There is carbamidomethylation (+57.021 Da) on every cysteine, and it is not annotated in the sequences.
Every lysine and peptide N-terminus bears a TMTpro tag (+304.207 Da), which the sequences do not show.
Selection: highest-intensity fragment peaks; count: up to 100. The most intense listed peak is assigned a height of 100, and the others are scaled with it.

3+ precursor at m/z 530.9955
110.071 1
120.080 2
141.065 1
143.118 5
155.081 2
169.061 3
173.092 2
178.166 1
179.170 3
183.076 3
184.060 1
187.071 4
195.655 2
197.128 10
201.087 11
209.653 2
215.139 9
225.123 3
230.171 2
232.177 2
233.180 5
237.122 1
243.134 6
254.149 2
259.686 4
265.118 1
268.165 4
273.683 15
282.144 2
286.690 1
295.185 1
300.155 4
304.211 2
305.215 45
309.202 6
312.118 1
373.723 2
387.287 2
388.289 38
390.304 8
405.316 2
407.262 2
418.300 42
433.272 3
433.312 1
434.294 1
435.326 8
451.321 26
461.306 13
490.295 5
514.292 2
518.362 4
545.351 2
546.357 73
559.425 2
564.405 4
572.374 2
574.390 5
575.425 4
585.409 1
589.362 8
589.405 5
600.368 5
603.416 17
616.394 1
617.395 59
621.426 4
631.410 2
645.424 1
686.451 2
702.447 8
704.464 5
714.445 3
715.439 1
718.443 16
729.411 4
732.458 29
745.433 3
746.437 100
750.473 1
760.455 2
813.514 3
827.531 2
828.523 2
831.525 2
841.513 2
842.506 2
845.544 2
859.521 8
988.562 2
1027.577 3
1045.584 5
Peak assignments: {"internal E[Dehydrated]G-CO": 141.065, "internal E[Dehydrated]G": 169.061, "internal AE-CO": 173.092, "internal AE-H2O": 183.076, "internal IE[Dehydrated]-CO": 197.128, "internal AE": 201.087, "internal EI-CO": 215.139, "internal IE[Dehydrated]": 225.123, "internal EI": 243.134, "internal IE[Dehydrated]G": 282.144, "whole tag": 305.215, "a1": 390.304, "b1": 418.300, "y1-H2O": 433.312, "y1-NH3": 434.294, "y1": 451.321, "a2": 518.362, "b2": 546.357, "y2": 564.405, "a3": 589.405, "b3-NH3": 600.368, "y3-H2O": 603.416, "b3": 617.395, "y3": 621.426, "y4-H2O": 714.445, "y4-NH3": 715.439, "a4": 718.443, "b4-NH3": 729.411, "y4": 732.458, "b4": 746.437, "y5-H2O": 827.531, "y5-NH3": 828.523, "a5": 831.525, "b5-H2O": 841.513, "y5": 845.544, "b5": 859.521, "b7": 1027.577}
Peptide: LQAEIE[Dehydrated]GLK - low
Neutral mass: 1589.965 Da

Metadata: Species of origin: Homo sapiens. Cell lysis in 8 M urea/EPPS, reduction (TCEP), alkylation (iodoacetamide), chloroform-methanol precipitation, Lys-C/trypsin digestion, TMTpro/TMTproD labelling with bridge channel, pooling, Sep-Pak desalting; Orbitrap Exploris 480 / Eclipse LC-MS/MS. Conditions of this sample: material: cells. Protease used: trypsin. The technique used to fragment the peptides was HCD.